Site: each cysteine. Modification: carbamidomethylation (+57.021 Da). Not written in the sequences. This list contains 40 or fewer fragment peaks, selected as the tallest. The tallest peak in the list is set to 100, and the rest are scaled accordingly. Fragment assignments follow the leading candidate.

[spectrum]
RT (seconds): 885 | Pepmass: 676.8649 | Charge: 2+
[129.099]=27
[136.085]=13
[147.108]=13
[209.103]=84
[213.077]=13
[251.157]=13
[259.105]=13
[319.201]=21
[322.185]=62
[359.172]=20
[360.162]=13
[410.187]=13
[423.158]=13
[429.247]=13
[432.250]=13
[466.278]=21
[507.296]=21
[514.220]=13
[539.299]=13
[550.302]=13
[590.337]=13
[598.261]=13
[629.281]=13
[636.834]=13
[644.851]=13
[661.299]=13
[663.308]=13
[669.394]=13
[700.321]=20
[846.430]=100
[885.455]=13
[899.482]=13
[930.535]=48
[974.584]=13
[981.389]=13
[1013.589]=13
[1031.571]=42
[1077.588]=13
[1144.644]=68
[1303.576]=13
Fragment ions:
319.201  y3 +TAK
846.430  y8
1031.571  y10 +GK
1144.644  y11 +I
209.103  b2 +AH
322.185  b3 +I
507.296  b5 +GK
Putative peptide: AHIGKPAPDFTAK
Conf.: 85%
PTMs: none | Chemical formula: C62H97N17O17 | Monoisotopic mass: 1351.7248 Da | Precursor error: -7.1 ppm | Matched intensity: 44% | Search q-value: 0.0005 | Source protein: thioredoxin-dependent peroxiredoxin (LOC109060249, A0A8C1L3Y0) | Measured neutral mass: 1351.715 Da

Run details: The material is from Cyprinus carpio. The sample: material: skin mucus; treatment: non-exposed control; group: non-exposed control. Digestion enzyme: trypsin. Acquired on TripleTOF 5600.